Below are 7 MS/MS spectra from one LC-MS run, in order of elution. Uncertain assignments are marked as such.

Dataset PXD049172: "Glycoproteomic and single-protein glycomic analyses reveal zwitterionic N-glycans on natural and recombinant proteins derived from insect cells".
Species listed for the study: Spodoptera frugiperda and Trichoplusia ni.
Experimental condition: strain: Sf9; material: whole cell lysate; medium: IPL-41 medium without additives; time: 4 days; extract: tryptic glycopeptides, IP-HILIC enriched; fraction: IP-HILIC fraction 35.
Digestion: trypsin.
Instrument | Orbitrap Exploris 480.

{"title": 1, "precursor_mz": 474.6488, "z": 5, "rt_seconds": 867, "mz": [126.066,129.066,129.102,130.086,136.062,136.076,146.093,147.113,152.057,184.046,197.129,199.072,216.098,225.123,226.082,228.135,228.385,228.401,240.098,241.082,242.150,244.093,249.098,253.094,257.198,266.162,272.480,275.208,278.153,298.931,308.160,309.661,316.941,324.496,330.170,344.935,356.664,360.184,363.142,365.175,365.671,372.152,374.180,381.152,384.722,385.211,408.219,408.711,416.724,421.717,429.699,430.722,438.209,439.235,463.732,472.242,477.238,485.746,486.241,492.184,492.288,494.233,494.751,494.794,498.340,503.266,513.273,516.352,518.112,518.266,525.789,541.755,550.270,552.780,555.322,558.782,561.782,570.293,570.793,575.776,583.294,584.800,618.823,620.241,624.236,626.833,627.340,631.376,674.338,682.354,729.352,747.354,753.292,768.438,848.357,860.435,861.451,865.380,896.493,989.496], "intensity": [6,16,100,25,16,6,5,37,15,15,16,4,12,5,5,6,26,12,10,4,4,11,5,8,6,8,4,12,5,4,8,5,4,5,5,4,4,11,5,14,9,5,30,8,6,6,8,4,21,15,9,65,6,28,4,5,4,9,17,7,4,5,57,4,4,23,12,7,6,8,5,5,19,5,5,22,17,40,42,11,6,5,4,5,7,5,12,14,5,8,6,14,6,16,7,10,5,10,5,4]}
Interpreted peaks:
- 147.11: y1+
- 275.21: y2+
- 516.35: y4+
- 631.38: y5+
- 768.44: y6+
- 384.72: y6++
- 896.49: y7+
- 513.27: y8++
- 570.29: y9++
- 626.83: y10++
- 266.16: b2+
- 309.66: b5++
- 747.35: b6+
- 374.18: b6++
- 860.44: b7+
- 430.72: b7++
- 494.75: b8++
- 330.17: b8+++
- 558.78: b9++
- 129.10: y1-H2O+
- 130.09: y1-NH3+
- 257.20: y2-H2O+
- 498.34: y4-H2O+
- 561.78: y9-NH3++
- 682.35: y11-NH3++
- 385.21: b3-H2O+
- 472.24: b4-H2O+
- 365.18: b6-H2O++
- 365.67: b6-NH3++
- 421.72: b7-H2O++
- 485.75: b8-H2O++
- 486.24: b8-NH3++
- 550.27: b9-NH3++
- 216.10: int(SQ)
- 226.08: int(NE-H2O)
- 228.14: int(LN)
- 242.15: int(LQ)
- 244.09: int(NE)
- 253.09: int(HD)
- 372.15: int(NEQ)
- 381.15: int(QHD)
- 494.23: int(HDQL)
- 570.79: y9++ 13C
- 627.34: y10++ 13C
Assignment: HKHSQELQQLNEQHDQLKK via the M+1 peak
Posterior probability: 0.99

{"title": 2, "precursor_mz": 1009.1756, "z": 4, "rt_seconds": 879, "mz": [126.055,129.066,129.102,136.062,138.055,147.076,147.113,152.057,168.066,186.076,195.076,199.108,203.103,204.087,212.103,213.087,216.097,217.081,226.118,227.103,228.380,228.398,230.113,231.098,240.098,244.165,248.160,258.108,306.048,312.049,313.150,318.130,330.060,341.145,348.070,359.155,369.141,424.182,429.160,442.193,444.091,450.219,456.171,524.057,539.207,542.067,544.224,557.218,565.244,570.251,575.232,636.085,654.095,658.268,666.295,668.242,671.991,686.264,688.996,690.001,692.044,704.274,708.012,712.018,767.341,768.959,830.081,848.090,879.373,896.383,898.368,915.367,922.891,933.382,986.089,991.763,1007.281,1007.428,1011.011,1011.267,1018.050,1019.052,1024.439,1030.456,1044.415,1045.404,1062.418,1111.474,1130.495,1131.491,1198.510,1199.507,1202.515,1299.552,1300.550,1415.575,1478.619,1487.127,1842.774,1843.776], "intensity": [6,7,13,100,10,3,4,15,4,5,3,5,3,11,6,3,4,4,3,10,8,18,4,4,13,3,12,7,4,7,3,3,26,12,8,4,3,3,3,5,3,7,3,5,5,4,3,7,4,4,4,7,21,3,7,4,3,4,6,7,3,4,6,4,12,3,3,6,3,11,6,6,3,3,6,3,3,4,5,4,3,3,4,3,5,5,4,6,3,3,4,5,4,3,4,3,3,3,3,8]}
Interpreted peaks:
- 147.11: y1+
- 248.16: y2+
- 450.22: y4+
- 565.24: y5+
- 666.30: y6+
- 767.34: y7+
- 896.38: y8+
- 1024.44: y9+
- 1111.47: y10+
- 1198.51: y11+
- 1299.55: y12+
- 1842.77: y17+
- 258.11: b2+
- 359.16: b3+
- 575.23: b5+
- 704.27: b6+
- 933.38: b8+
- 1062.42: b9+
- 129.10: y1-H2O+
- 240.10: b2-H2O+
- 341.15: b3-H2O+
- 456.17: b4-H2O+
- 557.22: b5-H2O+
- 686.26: b6-H2O+
- 915.37: b8-H2O+
- 1044.42: b9-H2O+
- 1045.40: b9-NH3+
- 230.11: a2+
- 318.13: int(TDT)
- 442.19: int(PENT)
- 544.22: int(PETTD)
- 570.25: int(PENTQ)
- 1199.51: y11+ 13C
- 1300.55: y12+ 13C
Assignment: EQTDTEQTEPENTQTEDSKPETTDTSSQETTDSDTK
Posterior probability: 0.99

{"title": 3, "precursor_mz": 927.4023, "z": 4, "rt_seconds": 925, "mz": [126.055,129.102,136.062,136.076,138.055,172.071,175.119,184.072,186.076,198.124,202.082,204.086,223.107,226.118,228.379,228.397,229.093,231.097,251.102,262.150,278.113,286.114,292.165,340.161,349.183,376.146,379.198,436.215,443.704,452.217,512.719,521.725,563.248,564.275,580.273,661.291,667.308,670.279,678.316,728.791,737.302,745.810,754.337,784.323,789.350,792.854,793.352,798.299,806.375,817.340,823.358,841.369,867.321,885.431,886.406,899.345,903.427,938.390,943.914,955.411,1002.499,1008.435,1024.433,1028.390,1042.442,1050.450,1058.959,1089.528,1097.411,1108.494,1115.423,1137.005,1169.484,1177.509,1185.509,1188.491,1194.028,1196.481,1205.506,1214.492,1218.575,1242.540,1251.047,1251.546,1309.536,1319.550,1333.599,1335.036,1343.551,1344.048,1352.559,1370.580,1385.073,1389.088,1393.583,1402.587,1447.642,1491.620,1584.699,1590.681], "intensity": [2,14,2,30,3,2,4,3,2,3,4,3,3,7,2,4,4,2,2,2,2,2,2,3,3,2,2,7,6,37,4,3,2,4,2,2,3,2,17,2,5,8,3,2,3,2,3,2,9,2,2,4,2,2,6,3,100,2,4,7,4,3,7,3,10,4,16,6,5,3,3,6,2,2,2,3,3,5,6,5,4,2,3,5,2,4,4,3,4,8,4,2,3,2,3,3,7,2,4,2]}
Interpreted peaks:
- 175.12: y1+
- 262.15: y2+
- 349.18: y3+
- 436.22: y4+
- 564.28: y5+
- 678.32: y6+
- 806.38: y7+
- 903.43: y8+
- 452.22: y8++
- 1002.50: y9+
- 1089.53: y10+
- 1218.58: y11+
- 1333.60: y12+
- 1447.64: y13+
- 1584.70: y14+
- 792.85: y14++
- 943.91: y17++
- 1008.44: y18++
- 1058.96: y19++
- 1108.49: y20++
- 1137.01: y21++
- 1194.03: y22++
- 1251.05: y23++
- 292.17: b2+
- 379.20: b3+
- 580.27: b5+
- 667.31: b6+
- 754.34: b7+
- 841.37: b8+
- 955.41: b9+
- 1042.44: b10+
- 521.73: b10++
- 1205.51: b11+
- 1319.55: b12+
- 745.81: b14++
- 1352.56: b25++
- 661.29: y6-NH3+
- 789.35: y7-NH3+
- 886.41: y8-NH3+
- 443.70: y8-NH3++
- 1050.45: y19-NH3++
- 1185.51: y22-NH3++
- 1242.54: y23-NH3++
- 563.25: b5-NH3+
- 823.36: b8-H2O+
- 938.39: b9-NH3+
- 1024.43: b10-H2O+
- 512.72: b10-H2O++
- 1343.55: b25-H2O++
- 1344.05: b25-NH3++
- 1393.58: b26-NH3++
- 1177.51: a11+
- 172.07: int(NG)
- 184.07: int(SN-H2O)
- 198.12: int(PQ-CO)
- 202.08: int(SN)
- 223.11: int(YS-CO)
- 226.12: int(PQ)
- 229.09: int(NN)
- 231.10: int(TE)
- 251.10: int(YS)
- 278.11: int(YN)
- 286.11: int(NNG)
- 340.16: int(PQN)
- 376.15: int(SSNS)
- 136.08: imm(Y)
- 793.35: y14++ 13C
- 1251.55: y23++ 13C
Assignment: KYSSNSSSNSYNNGVTESNTHNDESVPQNQSSSR via the M+1 peak
Posterior probability: 0.98

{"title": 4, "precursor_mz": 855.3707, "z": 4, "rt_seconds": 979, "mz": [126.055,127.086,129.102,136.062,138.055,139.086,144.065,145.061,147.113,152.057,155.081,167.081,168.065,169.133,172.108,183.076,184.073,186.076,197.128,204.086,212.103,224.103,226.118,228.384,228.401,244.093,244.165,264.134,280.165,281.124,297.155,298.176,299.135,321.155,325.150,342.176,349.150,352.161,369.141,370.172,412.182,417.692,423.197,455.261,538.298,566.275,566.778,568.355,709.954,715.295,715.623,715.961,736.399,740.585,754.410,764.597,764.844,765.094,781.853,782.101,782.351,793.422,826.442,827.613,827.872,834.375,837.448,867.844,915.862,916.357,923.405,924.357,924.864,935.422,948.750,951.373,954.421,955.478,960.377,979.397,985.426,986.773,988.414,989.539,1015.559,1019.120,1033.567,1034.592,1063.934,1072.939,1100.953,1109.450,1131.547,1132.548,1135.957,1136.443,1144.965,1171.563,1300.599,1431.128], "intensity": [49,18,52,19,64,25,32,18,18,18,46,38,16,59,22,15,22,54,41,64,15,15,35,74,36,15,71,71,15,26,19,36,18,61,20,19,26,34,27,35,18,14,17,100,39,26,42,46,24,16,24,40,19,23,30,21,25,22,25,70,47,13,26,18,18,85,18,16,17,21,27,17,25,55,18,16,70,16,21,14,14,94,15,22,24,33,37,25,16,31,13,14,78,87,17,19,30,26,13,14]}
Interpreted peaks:
- 147.11: y1+
- 244.17: y2+
- 455.26: y4+
- 834.38: y7+
- 417.69: y7++
- 935.42: y8+
- 1131.55: y10+
- 566.28: y10++
- 145.06: b2+
- 299.14: b4+
- 370.17: b5+
- 988.41: b29+++
- 129.10: y1-H2O+
- 538.30: y5-H3PO4+
- 736.40: y7-H3PO4+
- 837.45: y8-H3PO4+
- 1033.57: y10-H3PO4+
- 1171.56: y22-H3PO4++
- 224.10: b3-H2O+
- 281.12: b4-H2O+
- 352.16: b5-H2O+
- 423.20: b6-H2O+
- 342.18: a5+
- 212.10: int(GPG)
- 226.12: int(PGA)
- 280.17: int(PVT-H2O)
- 297.16: int(PGAA)
- 298.18: int(PVT)
- 412.18: int(NEAP)
- 566.78: y10++ 13C
- 1132.55: y10+ 13C
Assignment: SGPGAANGNHDGHDDAKNQENEAPVTPTT[Phospho]PNPK via the M+1 peak
Posterior probability: 0.60
Also possible: SGPGAAN[Deamidated]GNHDGHDDAKNQENEAPVTPT[Phospho]TPNPK (0.15)

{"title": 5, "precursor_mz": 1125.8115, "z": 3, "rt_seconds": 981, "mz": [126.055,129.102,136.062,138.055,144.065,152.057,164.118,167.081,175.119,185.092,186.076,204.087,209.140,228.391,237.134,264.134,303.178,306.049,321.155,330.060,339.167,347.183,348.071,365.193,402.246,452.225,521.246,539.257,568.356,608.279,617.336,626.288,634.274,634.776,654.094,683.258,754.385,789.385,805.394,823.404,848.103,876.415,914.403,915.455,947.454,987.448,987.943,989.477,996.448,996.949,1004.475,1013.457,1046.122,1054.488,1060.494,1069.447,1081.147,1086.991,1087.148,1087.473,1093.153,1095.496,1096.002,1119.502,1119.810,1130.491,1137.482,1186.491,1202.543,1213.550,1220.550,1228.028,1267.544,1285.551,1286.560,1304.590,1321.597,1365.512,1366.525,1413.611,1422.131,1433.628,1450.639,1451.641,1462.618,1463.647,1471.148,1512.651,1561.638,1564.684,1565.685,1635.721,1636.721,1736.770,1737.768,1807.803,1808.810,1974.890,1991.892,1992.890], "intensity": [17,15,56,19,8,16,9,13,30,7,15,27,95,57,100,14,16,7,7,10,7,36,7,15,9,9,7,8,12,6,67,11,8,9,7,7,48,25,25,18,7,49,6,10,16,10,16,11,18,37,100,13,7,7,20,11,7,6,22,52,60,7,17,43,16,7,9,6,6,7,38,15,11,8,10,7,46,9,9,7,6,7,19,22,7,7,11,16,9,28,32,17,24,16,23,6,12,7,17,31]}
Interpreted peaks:
- 175.12: y1+
- 303.18: y2+
- 402.25: y3+
- 617.34: y5+
- 789.39: y7+
- 876.42: y8+
- 947.45: y9+
- 1004.48: y10+
- 1119.50: y11+
- 1220.55: y12+
- 1321.60: y13+
- 1450.64: y14+
- 1564.68: y15+
- 1635.72: y16+
- 1736.77: y17+
- 1807.80: y18+
- 1991.89: y20+
- 996.45: y20++
- 1095.50: y22++
- 237.13: b2+
- 365.19: b3+
- 452.23: b4+
- 539.26: b5+
- 626.29: b6+
- 754.39: b7+
- 987.45: y10-NH3+
- 1202.54: y12-H2O+
- 987.94: y20-NH3++
- 1086.99: y22-NH3++
- 347.18: b3-H2O+
- 521.25: b5-H2O+
- 608.28: b6-H2O+
- 823.40: b8-H3PO4+
- 1285.55: b12-H3PO4+
- 1365.51: b12-H2O+
- 209.14: a2+
- 1119.81: prec-NH3+++
- 167.08: int(PS-H2O)
- 185.09: int(PS)
- 996.95: y20++ 13C
- 1096.00: y22++ 13C
- 1286.56: b12-H3PO4+ 13C
- 1366.53: b12-H2O+ 13C
- 1451.64: y14+ 13C
- 1565.69: y15+ 13C
- 1636.72: y16+ 13C
- 1737.77: y17+ 13C
- 1808.81: y18+ 13C
- 1992.89: y20+ 13C
Assignment: HVQSSSKS[Phospho]PS[Phospho]PTPSATANETTDGASGDSQVQR via the M+1 peak
Posterior probability: 0.95

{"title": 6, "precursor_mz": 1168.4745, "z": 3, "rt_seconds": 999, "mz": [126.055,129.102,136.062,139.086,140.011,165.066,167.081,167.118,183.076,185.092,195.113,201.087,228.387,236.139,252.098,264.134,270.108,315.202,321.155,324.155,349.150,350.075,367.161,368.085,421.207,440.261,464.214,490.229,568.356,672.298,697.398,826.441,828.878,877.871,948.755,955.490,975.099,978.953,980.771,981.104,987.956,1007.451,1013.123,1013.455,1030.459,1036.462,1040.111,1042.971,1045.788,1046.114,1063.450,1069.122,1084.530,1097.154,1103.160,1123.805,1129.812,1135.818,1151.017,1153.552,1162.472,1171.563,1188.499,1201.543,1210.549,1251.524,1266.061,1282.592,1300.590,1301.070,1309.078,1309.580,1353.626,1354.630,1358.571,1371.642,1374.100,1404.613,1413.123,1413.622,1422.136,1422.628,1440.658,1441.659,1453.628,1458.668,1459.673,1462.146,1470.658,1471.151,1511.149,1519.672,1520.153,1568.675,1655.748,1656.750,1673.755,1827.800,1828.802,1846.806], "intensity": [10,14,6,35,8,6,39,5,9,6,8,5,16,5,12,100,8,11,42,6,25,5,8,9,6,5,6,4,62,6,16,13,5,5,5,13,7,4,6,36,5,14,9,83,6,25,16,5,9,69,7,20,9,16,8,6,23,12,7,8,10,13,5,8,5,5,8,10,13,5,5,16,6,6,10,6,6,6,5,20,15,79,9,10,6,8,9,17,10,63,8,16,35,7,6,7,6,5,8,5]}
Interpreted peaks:
- 315.20: y3+
- 568.36: y5+
- 697.40: y6+
- 826.44: y7+
- 955.49: y8+
- 1084.53: y9+
- 1171.56: y10+
- 1300.59: y11+
- 1371.64: y12+
- 1458.67: y13+
- 1673.76: y15+
- 1210.55: y22++
- 1358.57: y24++
- 1520.15: y27++
- 1568.68: y28++
- 1046.11: y28+++
- 201.09: b2+
- 368.09: b3+
- 129.10: y1-H2O+
- 1153.55: y10-H2O+
- 1282.59: y11-H2O+
- 1353.63: y12-H2O+
- 1354.63: y12-NH3+
- 1440.66: y13-H2O+
- 1441.66: y13-NH3+
- 1655.75: y15-H2O+
- 1656.75: y15-NH3+
- 828.88: y15-NH3++
- 1827.80: y17-H2O+
- 1828.80: y17-NH3+
- 978.95: y18-NH3++
- 1042.97: y19-H2O++
- 1151.02: y21-H2O++
- 1201.54: y22-H2O++
- 1266.06: y23-H2O++
- 1309.58: y24-H3PO4++
- 1374.10: y25-H3PO4++
- 1422.63: y26-H3PO4++
- 1471.15: y27-H3PO4++
- 1511.15: y27-H2O++
- 1519.67: y28-H3PO4++
- 183.08: b2-H2O+
- 270.11: b3-H3PO4+
- 350.08: b3-H2O+
- 367.16: b4-H3PO4+
- 464.21: b5-H3PO4+
- 1135.82: prec-H3PO4+++
- 1162.47: prec-H2O+++
- 167.12: int(PP-CO)
- 195.11: int(PP)
- 324.16: int(PPE)
- 421.21: int(PPPE)
- 1459.67: y13+ 13C
Assignment: EAS[Phospho]PPPES[Phospho]ETSEQ[Deamidated]KGDSQSAESEEEEPRPAK
Posterior probability: 0.35
Also possible: EAS[Phospho]PPPES[Phospho]ETSEQKGDSQSAESEEEEPRPAK via the M+1 peak (0.15); EAS[Phospho]PPPESETS[Phospho]EQKGDSQSAESEEEEPRPAK via the M+1 peak (0.15); EAS[Phospho]PPPES[Phospho]ETSEQKGDSQ[Deamidated]SAESEEEEPRPAK (0.10)

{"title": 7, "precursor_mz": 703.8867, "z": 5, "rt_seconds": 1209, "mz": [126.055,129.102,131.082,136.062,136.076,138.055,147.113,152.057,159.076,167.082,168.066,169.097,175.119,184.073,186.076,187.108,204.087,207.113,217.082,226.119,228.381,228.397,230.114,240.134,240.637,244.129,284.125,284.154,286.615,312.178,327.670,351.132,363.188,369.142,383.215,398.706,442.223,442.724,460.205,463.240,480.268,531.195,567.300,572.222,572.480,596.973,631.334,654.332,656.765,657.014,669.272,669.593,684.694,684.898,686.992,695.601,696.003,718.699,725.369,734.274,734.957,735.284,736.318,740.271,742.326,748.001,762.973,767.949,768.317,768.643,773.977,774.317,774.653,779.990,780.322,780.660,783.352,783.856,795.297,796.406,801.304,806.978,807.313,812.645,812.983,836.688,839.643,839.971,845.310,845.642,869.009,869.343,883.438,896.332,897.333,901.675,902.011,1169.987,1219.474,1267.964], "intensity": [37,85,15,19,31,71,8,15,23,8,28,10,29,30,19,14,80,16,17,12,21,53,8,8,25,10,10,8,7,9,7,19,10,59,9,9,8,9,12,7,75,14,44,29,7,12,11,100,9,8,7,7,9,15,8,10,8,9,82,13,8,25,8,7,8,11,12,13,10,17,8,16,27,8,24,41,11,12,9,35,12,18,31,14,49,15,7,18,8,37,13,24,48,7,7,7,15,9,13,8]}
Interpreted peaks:
- 175.12: y1+
- 312.18: y2+
- 383.22: y3+
- 480.27: y4+
- 240.64: y4++
- 567.30: y5+
- 284.15: y5++
- 654.33: y6+
- 327.67: y6++
- 725.37: y7+
- 363.19: y7++
- 796.41: y8+
- 398.71: y8++
- 883.44: y9+
- 442.22: y9++
- 244.13: b2+
- 460.21: b4+
- 845.31: b23+++
- 463.24: y4-NH3+
- 226.12: b2-H2O+
- 230.11: int(SAA)
Assignment: KDTDGS[Phospho]RPS[Phospho]S[Phospho]ALSSRSDDGGTTDVSAASSPAHR
Posterior probability: 0.10
Also possible: KDTDGS[Phospho]RPS[Phospho]SALSSRS[Phospho]DDGGTTDVSAASSPAHR (0.10); KDTDGS[Phospho]RPSS[Phospho]ALS[Phospho]SRSDDGGTTDVSAASSPAHR (0.10); KDTDGS[Phospho]RPSSALS[Phospho]SRS[Phospho]DDGGTTDVSAASSPAHR (0.10)
Too few site-determining ions to place the modification firmly.